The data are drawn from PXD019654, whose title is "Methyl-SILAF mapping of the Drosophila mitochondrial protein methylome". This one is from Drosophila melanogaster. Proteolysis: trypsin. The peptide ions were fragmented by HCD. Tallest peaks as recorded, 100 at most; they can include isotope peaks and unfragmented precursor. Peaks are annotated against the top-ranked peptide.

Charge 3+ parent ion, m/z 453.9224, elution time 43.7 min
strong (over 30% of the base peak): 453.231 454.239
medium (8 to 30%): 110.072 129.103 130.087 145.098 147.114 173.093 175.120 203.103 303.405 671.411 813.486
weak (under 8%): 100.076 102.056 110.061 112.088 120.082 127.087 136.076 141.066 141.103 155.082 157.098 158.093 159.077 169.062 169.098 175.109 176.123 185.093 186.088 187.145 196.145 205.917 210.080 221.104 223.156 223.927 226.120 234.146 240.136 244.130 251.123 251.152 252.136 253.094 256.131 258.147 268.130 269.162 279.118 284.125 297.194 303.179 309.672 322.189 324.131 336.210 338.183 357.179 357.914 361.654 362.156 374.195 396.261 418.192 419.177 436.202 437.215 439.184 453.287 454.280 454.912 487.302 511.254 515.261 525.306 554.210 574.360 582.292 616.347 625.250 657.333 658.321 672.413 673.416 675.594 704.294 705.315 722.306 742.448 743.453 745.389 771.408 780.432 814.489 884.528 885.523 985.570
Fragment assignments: 147.114: y1+; 574.360: y5+; 671.411: y6+; 336.210: y6++; 742.448: y7+; 813.486: y8+; 884.528: y9+; 985.570: y10+; 173.093: b2+; 129.103: y1-H2O+; 130.087: y1-NH3+; 258.147: y2-H2O+; 155.082: b2-H2O+; 256.131: b3-H2O+; 357.179: b4-H2O+; 145.098: a2+; 226.120: internal TAA-H2O; 240.136: internal AAP; 244.130: internal TAA; 297.194: internal PAK; 396.261: internal PAKV; 525.306: internal PAKVE; 102.056: immonium E; 672.413: y6+ iso1; 673.416: y6+ iso2; 743.453: y7+ iso1; 814.489: y8+ iso1; 885.523: y9+ iso1
First choice: ATTTTAAAPAKVEK
Chance of being right: 99%
Modifications: none
Explained intensity: 27%
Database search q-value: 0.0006
Measured neutral mass: 1358.745 Da